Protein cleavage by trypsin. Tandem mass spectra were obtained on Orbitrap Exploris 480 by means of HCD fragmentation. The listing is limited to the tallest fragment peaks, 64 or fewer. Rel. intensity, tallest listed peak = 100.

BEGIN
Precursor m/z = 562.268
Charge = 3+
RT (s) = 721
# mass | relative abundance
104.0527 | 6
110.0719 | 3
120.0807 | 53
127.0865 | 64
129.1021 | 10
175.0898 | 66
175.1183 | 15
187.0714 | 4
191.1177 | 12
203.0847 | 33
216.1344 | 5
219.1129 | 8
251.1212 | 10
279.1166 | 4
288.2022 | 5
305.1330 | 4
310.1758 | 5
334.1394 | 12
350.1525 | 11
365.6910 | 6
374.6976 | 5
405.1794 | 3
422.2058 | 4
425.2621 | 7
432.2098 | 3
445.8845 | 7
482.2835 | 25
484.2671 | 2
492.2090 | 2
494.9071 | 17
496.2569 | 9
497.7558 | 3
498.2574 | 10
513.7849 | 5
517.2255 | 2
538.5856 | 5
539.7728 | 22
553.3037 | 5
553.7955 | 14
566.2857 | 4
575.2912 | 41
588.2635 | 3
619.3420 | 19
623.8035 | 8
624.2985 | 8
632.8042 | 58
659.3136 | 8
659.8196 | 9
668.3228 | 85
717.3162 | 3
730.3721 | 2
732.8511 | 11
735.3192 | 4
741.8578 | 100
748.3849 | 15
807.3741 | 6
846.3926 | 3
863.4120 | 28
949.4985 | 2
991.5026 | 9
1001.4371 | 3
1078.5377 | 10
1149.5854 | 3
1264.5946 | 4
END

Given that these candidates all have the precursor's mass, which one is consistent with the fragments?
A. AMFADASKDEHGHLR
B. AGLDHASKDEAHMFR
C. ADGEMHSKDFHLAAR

The answer is A.

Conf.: confident
Matched peaks:
m/z 175.1183: y1
m/z 288.2022: y2
m/z 425.2621: y3
m/z 482.2835: y4
m/z 619.3420: y5
m/z 310.1758: y5++
m/z 748.3849: y6
m/z 374.6976: y6++
m/z 863.4120: y7
m/z 432.2098: y7++
m/z 991.5026: y8
m/z 496.2569: y8++
m/z 1078.5377: y9
m/z 539.7728: y9++
m/z 1149.5854: y10
m/z 575.2912: y10++
m/z 1264.5946: y11
m/z 632.8042: y11++
m/z 668.3228: y12++
m/z 445.8845: y12+++
m/z 741.8578: y13++
m/z 494.9071: y13+++
m/z 807.3741: y14++
m/z 538.5856: y14+++
m/z 203.0847: b2
m/z 350.1525: b3
m/z 730.3721: y6-H2O
m/z 365.6910: y6-H2O++
m/z 846.3926: y7-NH3
m/z 566.2857: y10-H2O++
m/z 623.8035: y11-H2O++
m/z 659.3136: y12-H2O++
m/z 732.8511: y13-H2O++
m/z 175.0898: a2
m/z 187.0714: internal AD
m/z 191.1177: internal FA-CO
m/z 216.1344: internal SK
m/z 219.1129: internal FA
m/z 251.1212: internal MF-CO
m/z 279.1166: internal MF
m/z 334.1394: internal FAD
m/z 405.1794: internal FADA
m/z 104.0527: M immonium
m/z 110.0719: H immonium
m/z 120.0807: F immonium
m/z 659.8196: y12-H2O++ 13C